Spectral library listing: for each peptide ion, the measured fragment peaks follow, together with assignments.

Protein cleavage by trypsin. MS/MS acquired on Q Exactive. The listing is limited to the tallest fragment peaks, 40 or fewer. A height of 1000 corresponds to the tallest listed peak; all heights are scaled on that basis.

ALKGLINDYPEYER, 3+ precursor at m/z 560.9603
120.081  300, 129.102  789, 130.050  108, 130.086  116, 136.076  1000 = imm. Y,
147.113  172, 148.060  85, 157.134  176 = a2, 159.091  173, 169.097  127,
175.119  329 = y1, 185.165  144, 187.108  105, 195.076  97, 197.129  84,
199.107  161 = internal PE-CO, 201.123  88, 213.087  108, 215.103  90, 217.082  128,
221.128  103, 226.119  84, 227.102  226 = internal PE, 230.077  96 = internal ND, 231.097  143,
241.081  115, 245.076  99, 259.092  91, 294.181  125, 343.161  88 = internal IND,
347.164  188 = y5++, 467.224  342 = y3, 483.329  141 = b5, 596.266  278 = y4, 596.418  113 = b6,
641.363  150, 693.321  988 = y5, 750.375  130, 825.488  142 = b8, 863.464  83
How sure: confident, 99%

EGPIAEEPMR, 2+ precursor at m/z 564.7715
120.081  39, 127.087  61 = internal GP-CO, 129.102  175, 136.076  100, 155.081  100 = internal GP,
157.133  80, 169.060  52 = b2-H2O, 171.149  64, 175.119  270 = y1, 183.077  48,
183.149  646 = internal PI-CO, 185.092  65, 187.071  52 = b2, 199.108  74 = internal EP-CO, 201.123  45,
211.144  95 = internal PI, 213.087  65, 217.164  38, 227.102  83 = internal EP, 229.098  38,
238.119  46, 240.170  41, 266.113  376 = b3-H2O, 284.124  55 = b3, 289.131  38 = y2-NH3,
342.129  44, 351.203  491, 379.198  94 = b4-H2O, 386.185  263 = y3-NH3, 403.212  491 = y3,
450.234  37 = b5-H2O, 470.272  314, 514.242  66 = y4-H2O, 532.255  288 = y4, 643.284  55 = y5-H2O,
652.305  171, 661.297  444 = y5, 732.334  1000 = y6, 845.419  192 = y7, 942.465  37 = y8
How sure: confident, 99%

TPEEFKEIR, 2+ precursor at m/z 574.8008
120.081  227 = imm. F, 127.087  72, 129.102  1000, 130.086  120, 136.076  275,
147.113  125, 155.081  91, 158.092  81 = y1-NH3, 171.113  217 = a2, 175.119  436 = y1,
183.113  76, 185.165  68, 186.124  68, 187.144  65, 199.108  359 = b2,
201.124  91, 215.139  152, 216.584  75, 216.611  93, 226.118  88,
227.103  253 = internal PE, 240.134  85, 272.172  214, 288.203  502 = y2, 310.140  106 = b3-H2O,
328.151  96 = b3, 356.147  108 = internal PEE, 417.245  155 = y3, 466.747  113 = y7-H2O++, 524.277  275 = y8++,
545.345  162 = y4, 628.309  84, 662.314  71, 692.409  371 = y5, 795.438  63,
804.427  68 = y6-NH3, 821.450  465 = y6, 932.486  79 = y7-H2O, 933.483  86 = y7-H2O isotope, 950.493  370 = y7
How sure: confident, 99%

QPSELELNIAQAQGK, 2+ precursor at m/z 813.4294
129.102  633 = y1-H2O, 136.076  204, 175.119  158, 181.097  180, 197.128  155,
199.071  286 = internal SE-H2O, 200.103  288 = internal AQ, 204.134  569 = y2, 208.108  378 = b2-H2O, 209.092  313 = b2-NH3,
217.082  1000 = internal SE, 228.134  185 = internal LN, 243.133  216 = internal EL, 296.124  262 = b3-NH3, 314.182  266 = y3-H2O,
315.166  363 = y3-NH3, 330.167  269 = internal SEL, 332.195  285 = y3, 397.170  213, 403.231  628 = y4,
407.156  301, 416.262  175, 425.166  638 = b4-NH3, 514.263  264 = y5-NH3, 531.288  274 = y5,
538.251  279 = b5-NH3, 602.326  517 = y6, 666.310  183 = b6-H2O, 667.297  193 = b6-NH3, 715.411  186 = y7,
730.385  168, 796.429  250, 801.423  226, 804.425  248 = parent-H2O++, 829.453  297 = y8,
893.437  409 = b8-H2O, 942.537  251 = y9, 1006.520  181 = b9-H2O, 1071.582  179 = y10, 1077.556  210 = b10-H2O
How sure: confident, 99%